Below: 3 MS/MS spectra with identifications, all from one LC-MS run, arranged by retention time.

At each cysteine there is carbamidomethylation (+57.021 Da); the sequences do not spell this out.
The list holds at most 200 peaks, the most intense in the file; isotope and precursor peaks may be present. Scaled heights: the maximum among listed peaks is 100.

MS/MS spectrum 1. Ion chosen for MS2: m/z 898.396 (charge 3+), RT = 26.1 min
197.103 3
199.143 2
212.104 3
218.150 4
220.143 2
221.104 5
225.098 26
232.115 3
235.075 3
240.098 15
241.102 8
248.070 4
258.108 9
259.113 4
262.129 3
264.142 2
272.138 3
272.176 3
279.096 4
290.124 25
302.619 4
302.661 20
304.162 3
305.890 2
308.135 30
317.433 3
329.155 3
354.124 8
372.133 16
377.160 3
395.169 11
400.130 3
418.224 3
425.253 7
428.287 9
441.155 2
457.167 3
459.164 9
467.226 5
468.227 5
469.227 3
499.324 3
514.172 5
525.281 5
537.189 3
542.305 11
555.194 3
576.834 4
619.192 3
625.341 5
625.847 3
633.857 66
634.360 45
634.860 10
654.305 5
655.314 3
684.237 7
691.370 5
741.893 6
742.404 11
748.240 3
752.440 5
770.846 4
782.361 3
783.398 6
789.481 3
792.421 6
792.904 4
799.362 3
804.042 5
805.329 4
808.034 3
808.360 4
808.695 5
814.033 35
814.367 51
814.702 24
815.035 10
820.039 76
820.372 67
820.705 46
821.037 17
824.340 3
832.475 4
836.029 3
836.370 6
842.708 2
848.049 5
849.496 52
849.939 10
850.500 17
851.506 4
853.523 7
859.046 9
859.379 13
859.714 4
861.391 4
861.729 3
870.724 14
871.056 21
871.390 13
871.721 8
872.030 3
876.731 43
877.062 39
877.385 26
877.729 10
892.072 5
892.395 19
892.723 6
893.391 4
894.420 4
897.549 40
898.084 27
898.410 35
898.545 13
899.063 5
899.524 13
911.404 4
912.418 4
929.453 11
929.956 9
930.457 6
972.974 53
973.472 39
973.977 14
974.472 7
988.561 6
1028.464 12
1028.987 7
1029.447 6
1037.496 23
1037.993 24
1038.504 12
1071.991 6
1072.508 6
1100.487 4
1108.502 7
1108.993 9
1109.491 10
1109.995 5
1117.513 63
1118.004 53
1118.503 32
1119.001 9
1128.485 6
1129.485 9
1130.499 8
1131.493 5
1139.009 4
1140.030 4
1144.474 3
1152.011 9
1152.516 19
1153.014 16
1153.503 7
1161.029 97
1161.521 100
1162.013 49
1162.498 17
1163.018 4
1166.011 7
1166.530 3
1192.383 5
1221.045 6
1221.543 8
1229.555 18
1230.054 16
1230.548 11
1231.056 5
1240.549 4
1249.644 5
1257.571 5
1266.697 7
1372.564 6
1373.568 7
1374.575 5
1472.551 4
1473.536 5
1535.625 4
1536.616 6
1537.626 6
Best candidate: SM[Oxidation]HSCESCNTTDNFRPPLPVGNR at M+1
Posterior probability: 99%
Marked peaks: 197.10 = internal HS-CO, 225.10 = internal HS, 235.08 = b2, 248.07 = internal SC, 272.14 = y2-NH3, 308.14 = b3-CH4SO, 329.16 = y3-NH3, 354.12 = b3-H2O, 372.13 = b3, 395.17 = b4-CH4SO, 425.25 = y8++, 441.16 = b4-H2O, 459.16 = b4, 514.17 = internal HSCE, 525.28 = y5-NH3, 542.31 = y5, 576.83 = y10++, 619.19 = b5, 625.34 = y11-NH3++, 625.85 = y11-NH3++ 13C, 633.86 = y11++, 634.36 = y11++ 13C, 634.86 = y11++ 13C2, 684.24 = b6-CH4SO, 691.37 = y12++, 741.89 = y13++, 748.24 = b6, 752.44 = y7, 792.42 = y14++, 820.04 = y21+++, 820.37 = y21+++ 13C, 820.71 = y21+++ 13C2, 821.04 = y21+++ 13C3, 832.48 = y8-NH3, 849.50 = y8, 850.50 = y8 13C, 851.51 = y8 13C2, 876.73 = p-CH4SO+++, 877.06 = p-CH4SO+++ 13C, 892.07 = p-H2O+++, 892.40 = p-NH3+++, 892.72 = p-NH3+++ 13C, 929.45 = y16++, 929.96 = y16++ 13C, 930.46 = y16++ 13C2, 972.97 = y17++, 973.47 = y17++ 13C, 973.98 = y17++ 13C2, 974.47 = y17++ 13C3, 988.56 = y9-NH3, 1028.99 = y18-NH3++, 1037.50 = y18++, 1037.99 = y18++ 13C, 1108.50 = y19-H2O++, 1117.51 = y19++, 1152.01 = y20-H2O++, 1152.52 = y20-NH3++, 1153.01 = y20-NH3++ 13C, 1161.03 = y20++, 1161.52 = y20++ 13C, 1162.01 = y20++ 13C2, 1192.38 = b10-H2O, 1221.05 = y21-NH3++, 1221.54 = y21-NH3++ 13C, 1229.56 = y21++, 1230.05 = y21++ 13C, 1230.55 = y21++ 13C2, 1231.06 = y21++ 13C3, 1266.70 = y11

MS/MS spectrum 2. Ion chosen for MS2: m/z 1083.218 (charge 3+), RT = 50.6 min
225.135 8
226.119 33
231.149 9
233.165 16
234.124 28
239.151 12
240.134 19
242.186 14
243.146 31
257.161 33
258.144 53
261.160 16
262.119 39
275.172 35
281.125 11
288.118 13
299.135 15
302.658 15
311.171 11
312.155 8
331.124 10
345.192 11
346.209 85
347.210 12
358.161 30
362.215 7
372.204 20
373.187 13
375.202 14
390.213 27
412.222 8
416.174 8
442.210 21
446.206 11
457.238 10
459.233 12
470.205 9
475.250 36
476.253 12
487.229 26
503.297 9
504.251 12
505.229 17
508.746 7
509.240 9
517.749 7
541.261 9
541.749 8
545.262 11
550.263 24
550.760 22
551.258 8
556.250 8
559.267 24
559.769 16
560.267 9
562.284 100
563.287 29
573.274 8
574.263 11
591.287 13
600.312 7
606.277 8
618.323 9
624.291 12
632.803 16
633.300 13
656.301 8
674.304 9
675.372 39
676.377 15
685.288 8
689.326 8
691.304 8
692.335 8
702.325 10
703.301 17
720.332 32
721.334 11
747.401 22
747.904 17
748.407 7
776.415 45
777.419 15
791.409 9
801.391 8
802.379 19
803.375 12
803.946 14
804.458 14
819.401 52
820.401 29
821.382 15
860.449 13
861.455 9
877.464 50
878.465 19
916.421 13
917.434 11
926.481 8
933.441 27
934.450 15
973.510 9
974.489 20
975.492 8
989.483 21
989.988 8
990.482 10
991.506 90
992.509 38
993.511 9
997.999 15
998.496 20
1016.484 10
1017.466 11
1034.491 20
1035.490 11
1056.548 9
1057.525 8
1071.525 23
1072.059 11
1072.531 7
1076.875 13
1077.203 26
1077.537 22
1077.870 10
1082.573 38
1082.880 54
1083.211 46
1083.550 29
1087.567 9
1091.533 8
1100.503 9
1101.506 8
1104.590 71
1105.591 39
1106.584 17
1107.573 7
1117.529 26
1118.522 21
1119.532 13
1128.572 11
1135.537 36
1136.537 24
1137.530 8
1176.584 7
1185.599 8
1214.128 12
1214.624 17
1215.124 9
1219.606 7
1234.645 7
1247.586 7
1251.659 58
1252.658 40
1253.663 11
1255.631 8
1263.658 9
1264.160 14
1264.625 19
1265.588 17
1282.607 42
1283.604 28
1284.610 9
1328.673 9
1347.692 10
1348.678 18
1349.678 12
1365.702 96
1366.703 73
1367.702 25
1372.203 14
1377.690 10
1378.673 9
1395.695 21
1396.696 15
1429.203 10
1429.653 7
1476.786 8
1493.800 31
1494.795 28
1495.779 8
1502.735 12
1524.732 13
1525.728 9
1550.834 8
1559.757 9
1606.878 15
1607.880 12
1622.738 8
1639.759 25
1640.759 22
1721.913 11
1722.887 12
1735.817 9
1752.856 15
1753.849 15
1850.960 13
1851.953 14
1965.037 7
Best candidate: KNFNSEVNTTFIEDLKNFLNTTLSEAQK at M+2
Posterior probability: 99%
Marked peaks: 225.14 = b2-H2O, 226.12 = b2-NH3, 233.17 = internal FI-CO, 234.12 = internal NF-CO, 242.19 = internal LK, 243.15 = b2, 257.16 = y2-H2O, 258.14 = y2-NH3, 261.16 = internal FI, 262.12 = internal NF, 275.17 = y2, 288.12 = internal SEA, 331.12 = internal NSE, 346.21 = y3, 347.21 = y3 13C, 358.16 = internal IED, 362.22 = a3, 372.20 = b3-H2O, 373.19 = b3-NH3, 375.20 = internal NFL, 390.21 = b3, 416.17 = internal SEAQ, 457.24 = y4-H2O, 475.25 = y4, 476.25 = internal FLNT, 487.23 = b4-NH3, 503.30 = internal LKNF, 504.25 = b4, 505.23 = internal FIED, 508.75 = b9-H2O++, 509.24 = b9-NH3++, 517.75 = b9++, 545.26 = y5-NH3, 559.27 = b10-H2O++, 559.77 = b10-H2O++ 13C, 560.27 = b10-H2O++ 13C2, 562.28 = y5, 563.29 = y5 13C, 573.27 = b5-H2O, 574.26 = b5-NH3, 591.29 = b5, 632.80 = b11-H2O++, 633.30 = b11-H2O++ 13C, 675.37 = y6, 676.38 = y6 13C, 692.34 = a6, 702.33 = b6-H2O, 703.30 = b6-NH3, 720.33 = b6, 721.33 = b6 13C, 747.40 = y13++, 747.90 = y13++ 13C, 748.41 = y13++ 13C2, 776.42 = y7, 777.42 = y7 13C, 791.41 = a7, 801.39 = b7-H2O, 802.38 = b7-NH3, 803.38 = b7-NH3 13C, 803.95 = y14++, 819.40 = b7, 820.40 = b7 13C, 877.46 = y8, 878.47 = y8 13C, 916.42 = b8-NH3, 933.44 = b8, 934.45 = b8 13C, 974.49 = y9-NH3, 975.49 = y9-NH3 13C, 989.48 = b17-NH3++, 989.99 = b17-NH3++ 13C, 990.48 = b17-NH3++ 13C2, 991.51 = y9, 992.51 = y9 13C, 993.51 = y9 13C2, 998.00 = b17++, 998.50 = b17++ 13C, 1016.48 = b9-H2O, 1017.47 = b9-NH3, 1034.49 = b9, 1035.49 = b9 13C, 1071.53 = b18++, 1076.88 = p-NH3+++, 1077.20 = p-NH3+++ 13C, 1077.54 = p-NH3+++ 13C2, 1077.87 = p-NH3+++ 13C3, 1087.57 = y10-NH3, 1104.59 = y10, 1105.59 = y10 13C, 1117.53 = b10-H2O, 1135.54 = b10, 1136.54 = b10 13C, 1176.58 = b20-NH3++, 1214.13 = y21++, 1214.62 = y21++ 13C, 1215.12 = y21++ 13C2, 1234.65 = y11-NH3, 1251.66 = y11, 1252.66 = y11 13C, 1253.66 = y11 13C2, 1263.66 = y22++, 1264.16 = y22++ 13C, 1265.59 = b11-NH3, 1282.61 = b11, 1283.60 = b11 13C, 1284.61 = b11 13C2, 1347.69 = y12-H2O, 1348.68 = y12-NH3, 1349.68 = y12-NH3 13C, 1365.70 = y12, 1366.70 = y12 13C, 1367.70 = a12, 1377.69 = b12-H2O, 1378.67 = b12-NH3, 1395.70 = b12, 1396.70 = b12 13C, 1493.80 = y13, 1494.80 = y13 13C, 1524.73 = b13, 1525.73 = b13 13C, 1606.88 = y14, 1607.88 = y14 13C, 1622.74 = b14-NH3, 1639.76 = b14, 1640.76 = b14 13C, 1721.91 = y15, 1735.82 = b15-NH3, 1752.86 = b15, 1753.85 = b15 13C, 1850.96 = y16, 1851.95 = y16 13C

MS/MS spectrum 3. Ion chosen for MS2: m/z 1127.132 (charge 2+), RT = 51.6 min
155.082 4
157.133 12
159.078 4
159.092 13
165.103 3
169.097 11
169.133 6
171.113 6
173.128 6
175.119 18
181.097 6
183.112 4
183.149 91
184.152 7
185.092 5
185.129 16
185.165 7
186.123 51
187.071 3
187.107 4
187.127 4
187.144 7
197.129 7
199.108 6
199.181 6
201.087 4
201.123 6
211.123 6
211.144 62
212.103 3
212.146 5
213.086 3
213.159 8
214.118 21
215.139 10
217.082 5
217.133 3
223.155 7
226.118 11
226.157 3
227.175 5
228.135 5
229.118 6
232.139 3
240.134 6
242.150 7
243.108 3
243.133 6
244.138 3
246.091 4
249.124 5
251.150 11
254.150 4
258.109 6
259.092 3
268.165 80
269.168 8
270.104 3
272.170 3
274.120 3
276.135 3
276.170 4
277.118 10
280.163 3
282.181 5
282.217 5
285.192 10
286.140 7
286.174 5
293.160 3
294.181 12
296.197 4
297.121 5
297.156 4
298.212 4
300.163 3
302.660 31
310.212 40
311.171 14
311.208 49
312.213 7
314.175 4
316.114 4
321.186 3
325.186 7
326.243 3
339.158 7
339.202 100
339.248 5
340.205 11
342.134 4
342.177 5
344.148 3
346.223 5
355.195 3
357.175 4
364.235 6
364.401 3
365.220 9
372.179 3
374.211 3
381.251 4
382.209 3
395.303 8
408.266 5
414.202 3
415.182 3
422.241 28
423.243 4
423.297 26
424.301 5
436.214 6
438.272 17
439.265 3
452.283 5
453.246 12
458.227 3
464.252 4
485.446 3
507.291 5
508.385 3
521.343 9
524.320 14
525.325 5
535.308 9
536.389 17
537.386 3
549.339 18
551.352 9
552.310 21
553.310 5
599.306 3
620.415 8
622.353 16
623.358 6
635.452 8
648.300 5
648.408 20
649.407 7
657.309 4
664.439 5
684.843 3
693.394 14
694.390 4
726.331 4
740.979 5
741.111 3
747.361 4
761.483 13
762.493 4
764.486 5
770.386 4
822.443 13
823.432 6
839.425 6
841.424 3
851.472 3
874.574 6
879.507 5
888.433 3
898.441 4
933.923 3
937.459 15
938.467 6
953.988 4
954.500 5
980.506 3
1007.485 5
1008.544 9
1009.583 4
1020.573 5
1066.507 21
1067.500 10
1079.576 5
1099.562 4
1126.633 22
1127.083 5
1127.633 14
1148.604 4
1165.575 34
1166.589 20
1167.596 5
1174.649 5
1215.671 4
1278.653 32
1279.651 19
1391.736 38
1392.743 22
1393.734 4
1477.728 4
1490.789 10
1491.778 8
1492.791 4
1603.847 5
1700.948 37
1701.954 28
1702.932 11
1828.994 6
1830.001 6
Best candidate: NVPIGAPLVIIVEDEASIGAFK at M+1
Posterior probability: 99%
Marked peaks: 186.12 = a2, 187.13 = a2 13C, 214.12 = b2, 226.12 = internal GAP, 242.15 = internal IGA, 268.17 = internal PIG, 269.17 = internal PIG 13C, 276.14 = internal GAF, 276.17 = y2-H2O, 282.18 = internal APL, 293.16 = b3-H2O, 294.18 = y2, 310.21 = internal VPI, 311.17 = b3, 316.11 = internal DEA, 326.24 = internal LVI, 339.20 = internal PIGA, 340.21 = internal PIGA 13C, 365.22 = y3, 381.25 = internal APLV, 422.24 = y4, 423.24 = y4 13C, 423.30 = internal PLVI, 424.30 = internal PLVI 13C, 464.25 = b5-NH3, 524.32 = a6, 525.33 = a6 13C, 549.34 = internal PIGAPL, 552.31 = b6, 553.31 = b6 13C, 622.35 = y6, 623.36 = y6 13C, 635.45 = internal PLVIIV, 693.39 = y7, 822.44 = y8, 937.46 = y9, 938.47 = y9 13C, 1066.51 = y10, 1126.63 = p++, 1165.58 = y11, 1166.59 = y11 13C, 1167.60 = y11 13C2, 1278.65 = y12, 1279.65 = y12 13C, 1391.74 = y13, 1392.74 = y13 13C, 1490.79 = y14, 1700.95 = y16, 1701.95 = y16 13C, 1828.99 = y18, 1830.00 = y18 13C

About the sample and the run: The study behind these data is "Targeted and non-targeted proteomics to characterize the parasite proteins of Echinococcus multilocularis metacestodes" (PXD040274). Sample: Echinococcus multilocularis. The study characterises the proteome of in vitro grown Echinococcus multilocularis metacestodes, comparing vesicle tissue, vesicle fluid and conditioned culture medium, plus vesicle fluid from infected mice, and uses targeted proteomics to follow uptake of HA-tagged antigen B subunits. Conditions of this sample: material: metacestode vesicle tissue; method: nanoLC C18, Q Exactive, data-dependent label-free. Protein cleavage by trypsin. Fragmentation method: HCD.